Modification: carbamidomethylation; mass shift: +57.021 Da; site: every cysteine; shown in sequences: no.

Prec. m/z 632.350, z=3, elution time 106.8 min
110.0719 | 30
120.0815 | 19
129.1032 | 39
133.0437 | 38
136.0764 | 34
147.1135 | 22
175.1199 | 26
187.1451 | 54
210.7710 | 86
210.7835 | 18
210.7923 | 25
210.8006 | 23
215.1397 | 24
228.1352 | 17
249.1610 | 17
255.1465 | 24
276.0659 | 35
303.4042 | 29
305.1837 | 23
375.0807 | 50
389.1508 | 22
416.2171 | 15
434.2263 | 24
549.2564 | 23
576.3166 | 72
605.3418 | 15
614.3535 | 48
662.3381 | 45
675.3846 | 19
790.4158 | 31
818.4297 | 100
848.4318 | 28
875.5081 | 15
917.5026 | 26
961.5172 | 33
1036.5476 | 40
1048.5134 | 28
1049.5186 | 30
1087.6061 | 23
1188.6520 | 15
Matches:
- QSLIQHTGLVGVIDEGTK 99%
PTMs: none
Calculated mass: 1894.0160 Da
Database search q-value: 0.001
Protein: glycerol kinase (Gk2, Q961K9)
Observed mass: 1894.028 Da
Assigned peaks:
110.0719 | 30 "immonium H"
120.0815 | 19 "none"
129.1032 | 39 "y1-H2O"
133.0437 | 38 "none"
136.0764 | 34 "none"
147.1135 | 22 "y1"
175.1199 | 26 "none"
187.1451 | 54 "none"
210.7710 | 86 "none"
210.7835 | 18 "none"
210.7923 | 25 "none"
210.8006 | 23 "none"
215.1397 | 24 "none"
228.1352 | 17 "none"
249.1610 | 17 "none"
255.1465 | 24 "none"
276.0659 | 35 "none"
303.4042 | 29 "none"
305.1837 | 23 "y3"
375.0807 | 50 "none"
389.1508 | 22 "none"
416.2171 | 15 "y4-H2O"
434.2263 | 24 "y4"
549.2564 | 23 "y5"
576.3166 | 72 "none"
605.3418 | 15 "none"
614.3535 | 48 "none"
662.3381 | 45 "y6"
675.3846 | 19 "none"
790.4158 | 31 "none"
818.4297 | 100 "y8"
848.4318 | 28 "b8-NH3"
875.5081 | 15 "none"
917.5026 | 26 "y9"
961.5172 | 33 "b9-NH3"
1036.5476 | 40 "none"
1048.5134 | 28 "none"
1049.5186 | 30 "none"
1087.6061 | 23 "y11"
1188.6520 | 15 "y12"

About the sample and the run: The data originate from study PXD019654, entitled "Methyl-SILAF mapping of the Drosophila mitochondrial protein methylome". Species: Drosophila melanogaster. Digestion of the proteins employed trypsin. Fragmentation: HCD.